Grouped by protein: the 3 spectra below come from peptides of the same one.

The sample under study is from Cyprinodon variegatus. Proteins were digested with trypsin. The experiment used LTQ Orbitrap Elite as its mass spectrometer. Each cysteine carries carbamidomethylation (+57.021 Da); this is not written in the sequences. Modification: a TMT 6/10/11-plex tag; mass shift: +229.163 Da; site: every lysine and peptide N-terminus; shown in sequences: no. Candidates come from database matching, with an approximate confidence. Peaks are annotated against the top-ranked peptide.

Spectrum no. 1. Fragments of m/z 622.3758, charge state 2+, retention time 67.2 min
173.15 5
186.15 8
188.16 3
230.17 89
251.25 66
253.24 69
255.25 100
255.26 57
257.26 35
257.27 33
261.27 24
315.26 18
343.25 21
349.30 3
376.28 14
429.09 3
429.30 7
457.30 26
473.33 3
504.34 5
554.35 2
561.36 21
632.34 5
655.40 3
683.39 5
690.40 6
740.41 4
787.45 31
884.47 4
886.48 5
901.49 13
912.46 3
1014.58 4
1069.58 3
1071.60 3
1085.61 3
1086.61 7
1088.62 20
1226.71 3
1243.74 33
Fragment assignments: intact tag (230.17), a1 (315.26), b1 (343.25), y1 (376.28), a2 (429.30), b2 (457.30), y2 (504.34), b3 (554.35), y3 (561.36), a4 (655.40), b4 (683.39), y4 (690.40), b5 (740.41), y5 (787.45), y6-NH3 (884.47), y6 (901.49), parent (1243.74)
Candidate: LNPEGQK, probability 99%

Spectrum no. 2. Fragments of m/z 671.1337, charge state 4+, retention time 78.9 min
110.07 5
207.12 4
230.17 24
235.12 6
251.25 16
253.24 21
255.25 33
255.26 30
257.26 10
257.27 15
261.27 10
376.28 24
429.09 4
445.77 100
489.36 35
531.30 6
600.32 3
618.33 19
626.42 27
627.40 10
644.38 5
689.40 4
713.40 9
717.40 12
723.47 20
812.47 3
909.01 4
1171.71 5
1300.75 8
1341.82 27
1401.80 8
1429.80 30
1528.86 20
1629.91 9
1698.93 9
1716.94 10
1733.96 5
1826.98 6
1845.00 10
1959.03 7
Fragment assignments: Imm-H (110.07), int(PH-CO) (207.12), intact tag (230.17), int(PH) (235.12), y1 (376.28), y2 (489.36), b3 (531.30), b4-H2O (600.32), b4 (618.33), y3 (626.42), a5 (689.40), int(PKEE) (713.40), b5 (717.40), y4 (723.47), int(PKEEV) (812.47), b7 (1171.71), b8 (1300.75), a9 (1401.80), b9 (1429.80), b10 (1528.86), b11 (1629.91), b12-H2O (1698.93), b12 (1716.94), b13-H2O (1826.98), b13 (1845.00), b14 (1959.03)
Candidate: ATESVPKEEVTSQNPHLK, probability 99%

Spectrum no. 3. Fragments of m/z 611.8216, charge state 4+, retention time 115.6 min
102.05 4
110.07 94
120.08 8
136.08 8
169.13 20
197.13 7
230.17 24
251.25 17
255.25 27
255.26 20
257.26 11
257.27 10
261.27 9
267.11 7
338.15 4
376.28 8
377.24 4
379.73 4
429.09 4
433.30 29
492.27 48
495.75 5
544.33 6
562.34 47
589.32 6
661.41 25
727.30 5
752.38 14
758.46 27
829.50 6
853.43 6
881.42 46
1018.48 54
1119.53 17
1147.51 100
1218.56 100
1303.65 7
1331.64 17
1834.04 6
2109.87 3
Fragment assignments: Imm-E (102.05), Imm-H (110.07), Imm-F (120.08), Imm-Y (136.08), int(PV-CO) (169.13), int(PV) (197.13), intact tag (230.17), int(EH) (267.11), int(HEA) (338.15), y1 (376.28), b1 (377.24), y5^2 (379.73), y2 (433.30), b2 (492.27), y3-H2O (544.33), y3 (562.34), b3 (589.32), y4 (661.41), int(PYEHEA) (727.30), b4 (752.38), y5 (758.46), y6 (829.50), a5 (853.43), b5 (881.42), b6 (1018.48), b8 (1218.56), a9 (1303.65), b9 (1331.64)
Candidate: FDPYEHEALFHAPVEGK, probability 99%

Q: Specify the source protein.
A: GrpE protein homolog (A0A3Q2D0Z2).

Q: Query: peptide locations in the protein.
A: ATESVPKEEVTSQNPHLK (118-135), LNPEGQK (160-166), FDPYEHEALFHAPVEGK (167-183).

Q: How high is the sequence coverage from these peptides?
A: In residues: 42 of 214, or 20%.